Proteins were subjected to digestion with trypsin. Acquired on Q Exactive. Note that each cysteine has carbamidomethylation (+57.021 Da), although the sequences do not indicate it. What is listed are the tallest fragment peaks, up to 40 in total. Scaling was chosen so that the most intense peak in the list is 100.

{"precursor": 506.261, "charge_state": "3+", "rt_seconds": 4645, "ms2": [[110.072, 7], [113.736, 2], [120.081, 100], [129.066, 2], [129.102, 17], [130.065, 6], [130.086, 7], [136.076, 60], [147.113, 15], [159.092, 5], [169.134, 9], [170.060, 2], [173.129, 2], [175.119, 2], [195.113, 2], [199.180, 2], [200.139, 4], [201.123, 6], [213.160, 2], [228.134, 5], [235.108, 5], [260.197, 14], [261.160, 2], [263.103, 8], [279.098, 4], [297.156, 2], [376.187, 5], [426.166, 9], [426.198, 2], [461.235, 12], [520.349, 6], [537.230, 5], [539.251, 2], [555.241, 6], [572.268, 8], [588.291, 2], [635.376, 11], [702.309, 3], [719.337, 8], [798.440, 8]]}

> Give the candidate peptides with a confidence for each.
KGEEQFYDFIIK [0.99]

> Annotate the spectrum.
120.081 is F immonium; 129.102 is y(1)-H2O; 130.086 is y(1)-NH3; 136.076 is Y immonium; 147.113 is y(1); 235.108 is internal DF-CO; 260.197 is y(2); 261.160 is internal FI; 263.103 is internal DF; 279.098 is internal YD; 297.156 is b(3)-H2O; 376.187 is internal DFI; 426.166 is internal FYD; 426.198 is b(4)-H2O; 520.349 is y(4); 539.251 is internal YDFI; 555.241 is b(5)-NH3; 572.268 is b(5); 635.376 is y(5); 702.309 is b(6)-NH3; 719.337 is b(6); 798.440 is y(6)

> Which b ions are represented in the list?
b5 and b6.

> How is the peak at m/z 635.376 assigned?
The peak at m/z 635.376 comes from y(5), that is, the last 5 residues (DFIIK), charge 1+.